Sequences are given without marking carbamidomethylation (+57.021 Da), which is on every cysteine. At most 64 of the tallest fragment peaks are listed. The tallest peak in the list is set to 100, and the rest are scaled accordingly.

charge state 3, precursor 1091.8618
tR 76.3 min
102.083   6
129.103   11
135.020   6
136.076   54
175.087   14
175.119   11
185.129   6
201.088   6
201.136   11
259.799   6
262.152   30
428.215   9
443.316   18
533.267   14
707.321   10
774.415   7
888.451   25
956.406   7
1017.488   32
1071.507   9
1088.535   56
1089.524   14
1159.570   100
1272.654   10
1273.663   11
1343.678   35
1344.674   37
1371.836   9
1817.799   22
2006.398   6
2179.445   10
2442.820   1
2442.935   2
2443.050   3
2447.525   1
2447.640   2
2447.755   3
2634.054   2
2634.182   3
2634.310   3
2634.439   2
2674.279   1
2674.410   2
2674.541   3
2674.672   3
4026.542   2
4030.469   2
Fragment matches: y11 = 1159.570, y10 = 1088.535, imm. Y = 136.076, y13 isotope = 1344.674, y13 = 1343.678, y9 = 1017.488, y2 = 262.152, y8 = 888.451, b16 = 1817.799, y5 = 533.267, y1 = 175.119, y12 isotope = 1273.663, y12 = 1272.654, y10-NH3 = 1071.507, b5 = 428.215, y7 = 774.415, int(AE) = 201.088, int(IA) = 185.129
Assignment: ADLGAYQNRFEM[Oxidation]AYNGIAIAAENLQAAESR - strong
Calculated monoisotopic mass: 3272.5520 Da; Precursor mass error: +3.5 ppm; Intensity explained: 74%; Cleavages seen: 12 of 29; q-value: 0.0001

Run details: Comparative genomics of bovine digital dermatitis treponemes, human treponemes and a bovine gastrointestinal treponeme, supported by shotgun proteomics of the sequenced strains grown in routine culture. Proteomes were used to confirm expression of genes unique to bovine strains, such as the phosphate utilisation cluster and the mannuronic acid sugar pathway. Cell pellets lysed in SDS/DTT with heating and sonication, FASP digestion with trypsin, desalted; nanoLC on a 50 cm C18 column with a 90 min gradient; Q Exactive data-dependent top-10 HCD. Recorded for this sample: material: cell pellet. The digestion used trypsin. MS used: Q Exactive.